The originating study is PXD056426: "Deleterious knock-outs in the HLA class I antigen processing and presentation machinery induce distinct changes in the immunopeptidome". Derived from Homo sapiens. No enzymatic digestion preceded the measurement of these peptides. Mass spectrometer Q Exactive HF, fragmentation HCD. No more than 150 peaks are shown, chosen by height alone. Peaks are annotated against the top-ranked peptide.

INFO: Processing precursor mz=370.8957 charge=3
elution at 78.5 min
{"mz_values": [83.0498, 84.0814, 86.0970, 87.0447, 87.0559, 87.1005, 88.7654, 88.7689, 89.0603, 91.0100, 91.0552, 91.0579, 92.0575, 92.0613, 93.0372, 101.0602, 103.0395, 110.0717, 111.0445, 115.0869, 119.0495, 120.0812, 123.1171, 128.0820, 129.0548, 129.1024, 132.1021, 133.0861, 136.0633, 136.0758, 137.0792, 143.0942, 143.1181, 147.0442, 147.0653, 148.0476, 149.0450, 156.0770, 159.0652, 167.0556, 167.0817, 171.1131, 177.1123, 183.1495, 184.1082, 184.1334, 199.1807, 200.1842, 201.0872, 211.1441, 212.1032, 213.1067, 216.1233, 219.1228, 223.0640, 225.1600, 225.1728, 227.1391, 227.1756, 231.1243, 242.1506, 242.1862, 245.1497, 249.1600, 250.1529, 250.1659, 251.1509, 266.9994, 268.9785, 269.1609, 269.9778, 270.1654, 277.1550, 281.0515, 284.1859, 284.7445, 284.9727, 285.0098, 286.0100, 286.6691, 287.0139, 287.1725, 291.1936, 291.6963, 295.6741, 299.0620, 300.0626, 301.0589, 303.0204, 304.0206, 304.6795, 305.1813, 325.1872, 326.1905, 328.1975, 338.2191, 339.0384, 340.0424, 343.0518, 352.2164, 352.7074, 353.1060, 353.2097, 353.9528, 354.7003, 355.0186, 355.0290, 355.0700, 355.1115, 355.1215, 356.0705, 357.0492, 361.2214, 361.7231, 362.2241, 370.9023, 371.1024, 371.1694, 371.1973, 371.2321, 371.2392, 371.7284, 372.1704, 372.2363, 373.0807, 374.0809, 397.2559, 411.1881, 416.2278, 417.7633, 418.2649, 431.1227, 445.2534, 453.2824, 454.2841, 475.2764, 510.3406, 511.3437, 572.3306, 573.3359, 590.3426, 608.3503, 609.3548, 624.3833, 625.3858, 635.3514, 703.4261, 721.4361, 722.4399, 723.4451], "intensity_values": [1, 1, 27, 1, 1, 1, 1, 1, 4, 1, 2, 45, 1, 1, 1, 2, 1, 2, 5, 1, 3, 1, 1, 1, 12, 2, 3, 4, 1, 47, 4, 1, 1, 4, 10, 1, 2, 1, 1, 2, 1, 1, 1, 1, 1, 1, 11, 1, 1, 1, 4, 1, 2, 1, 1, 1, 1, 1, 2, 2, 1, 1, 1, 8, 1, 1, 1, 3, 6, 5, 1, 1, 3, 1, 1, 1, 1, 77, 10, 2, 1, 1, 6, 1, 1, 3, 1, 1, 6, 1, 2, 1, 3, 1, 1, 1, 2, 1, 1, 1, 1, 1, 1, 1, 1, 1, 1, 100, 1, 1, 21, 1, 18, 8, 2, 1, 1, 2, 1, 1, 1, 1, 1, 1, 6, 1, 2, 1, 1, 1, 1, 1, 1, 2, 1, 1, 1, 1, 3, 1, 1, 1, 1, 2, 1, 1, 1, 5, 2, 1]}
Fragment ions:
* 132.1021 = y_1 +L
* 269.1609 = y_2 +H
* 397.2559 = y_3 +K
* 510.3406 = y_4 +I
* 624.3833 = y_5 +N
* 721.4361 = y_6 +P
* 361.2214 = y_6++
* 417.7633 = y_7++ +I
* 277.1550 = b_2 +YL
* 251.1509 = y_2-H2O
* 352.7074 = y_6-NH3++
* 249.1600 = a_2
* 325.1872 = internal-IPN
* 453.2824 = internal-PNIK
* 590.3426 = internal-PNIKH
* 84.0814 = imm. K-NH3
* 86.0970 = imm. L/I
* 87.0559 = imm. N
* 110.0717 = imm. H
* 136.0758 = imm. Y
* 87.1005 = imm. L/I isotope
* 137.0792 = imm. Y isotope
* 250.1659 = a_2 isotope
* 270.1654 = y_2 isotope
* 326.1905 = internal-IPN isotope
* 353.2097 = y_6-NH3++ isotope
* 361.7231 = y_6++ isotope
* 362.2241 = y_6++ 2nd isotope
* 418.2649 = y_7++ isotope
* 454.2841 = internal-PNIK isotope
* 511.3437 = y_4 isotope
* 625.3858 = y_5 isotope
* 722.4399 = y_6 isotope
* 723.4451 = y_6 2nd isotope
Putative peptide: YLIPNIKHL (almost certain)
PTMs: none
Chemical formula: C54H87N13O12
Mass error: +5.0 ppm
Matched intensity: 27%
Backbone bonds with an ion: 7 of 8
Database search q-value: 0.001
Residues the ladder does not order: Y1-L2